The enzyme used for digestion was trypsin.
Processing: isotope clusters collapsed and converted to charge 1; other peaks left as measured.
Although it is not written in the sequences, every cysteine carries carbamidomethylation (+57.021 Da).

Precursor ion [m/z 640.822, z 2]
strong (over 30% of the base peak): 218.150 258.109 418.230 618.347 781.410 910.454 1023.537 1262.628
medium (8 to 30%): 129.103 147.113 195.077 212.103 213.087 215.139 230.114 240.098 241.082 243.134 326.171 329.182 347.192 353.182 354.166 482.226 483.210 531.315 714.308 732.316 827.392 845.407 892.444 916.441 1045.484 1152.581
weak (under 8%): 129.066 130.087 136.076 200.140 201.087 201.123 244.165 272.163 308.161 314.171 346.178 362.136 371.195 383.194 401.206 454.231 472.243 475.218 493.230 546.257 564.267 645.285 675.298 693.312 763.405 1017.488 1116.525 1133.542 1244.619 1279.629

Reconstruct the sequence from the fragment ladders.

Precursor (2+) at m/z 640.822: neutral mass 1279.629 Da.

From a start of water plus a proton (19.018), the y ions read from the C-terminal end:
y1 147.113: +128.095 = K
y2 218.150: +71.037 = A
y3 347.192: +129.042 = E
y4 418.230: +71.038 = A
y5 531.315: +113.085 = L/I
y6 618.347: +87.032 = S
y7 781.410: +163.063 = Y
y8 910.454: +129.044 = E
y9 1023.537: +113.083 = L/I
y10 1152.581: +129.044 = E
End of the y ladder to MH+: 128.06 = Q

Reading from the N-terminal end, the b series starts at a proton (1.007):
b2 258.109: +257.102 = possibly A + W, or C(+57.02) + P, or E + Q (order not shown)
b3 371.195: +113.086 = L/I

The match is the peptide QEIEYSLAEAK. Its calculated mass is 1279.630 Da. Note that the steps do not separate L from I.

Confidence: 0.99
Interpreted peaks:
129.103 y1-18
130.087 y1-17
136.076 immonium Y
147.113 y1
200.140 y2-18
201.087 internal-AE
201.123 y2-17
215.139 internal-EI-28
218.150 y2
230.114 a2
240.098 b2-18
241.082 b2-17
243.134 internal-EI
258.109 b2
272.163 internal-SLA
314.171 internal-LAE
329.182 y3-18
347.192 y3
353.182 b3-18
354.166 b3-17
371.195 b3
401.206 y4-17
418.230 y4
482.226 b4-18
483.210 b4-17
493.230 internal-IEYS
531.315 y5
618.347 y6
645.285 b5-18
732.316 b6-18
763.405 y7-18
781.410 y7
845.407 b7-18
892.444 y8-18
910.454 y8
916.441 b8-18
1023.537 y9
1045.484 b9-18
1116.525 b10-18
1152.581 y10